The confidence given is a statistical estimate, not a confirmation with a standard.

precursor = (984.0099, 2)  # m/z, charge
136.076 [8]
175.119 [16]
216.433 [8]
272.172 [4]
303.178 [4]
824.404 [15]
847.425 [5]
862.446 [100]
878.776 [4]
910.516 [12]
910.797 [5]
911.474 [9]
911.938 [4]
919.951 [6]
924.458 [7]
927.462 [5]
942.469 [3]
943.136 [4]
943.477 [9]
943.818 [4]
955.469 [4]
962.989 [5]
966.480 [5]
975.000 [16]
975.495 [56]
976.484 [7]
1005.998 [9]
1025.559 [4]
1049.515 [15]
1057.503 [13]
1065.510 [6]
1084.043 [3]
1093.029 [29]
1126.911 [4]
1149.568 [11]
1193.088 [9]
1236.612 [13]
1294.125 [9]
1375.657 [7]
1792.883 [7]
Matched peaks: y15(2+) 862.446 | p-NH3(2+) 975.495 | p-H2O(2+) 975.000 | y1 175.119 | b10 1057.503 | y7 910.516 | immonium Y 136.076 | b9-H2O 924.458 | b16 1792.883 | y16(2+) 919.951 | b15(2+) 847.425 | y8 1025.559 | b9 942.469
Proposed sequence: KDAQSNAARDFVNYLVR, good
Modifications: none
Intensity explained: 54%
Cleavages seen: 6 of 16
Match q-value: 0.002

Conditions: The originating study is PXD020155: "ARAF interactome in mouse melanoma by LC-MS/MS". The sample under study is from Mus musculus. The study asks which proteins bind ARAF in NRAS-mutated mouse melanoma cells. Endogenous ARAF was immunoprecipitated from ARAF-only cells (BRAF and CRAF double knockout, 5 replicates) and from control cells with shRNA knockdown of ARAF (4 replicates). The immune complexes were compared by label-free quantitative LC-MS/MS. Recorded for this sample: strain: NRAS-mutated mouse melanoma cells; material: cultured melanoma cells; medium: HAM F-12 with 10% fetal bovine serum; extract: anti-ARAF immunoprecipitation, on-bead tryptic digest. The digest was prepared with trypsin. MS2 spectra: HCD, acquired on Q Exactive HF-X.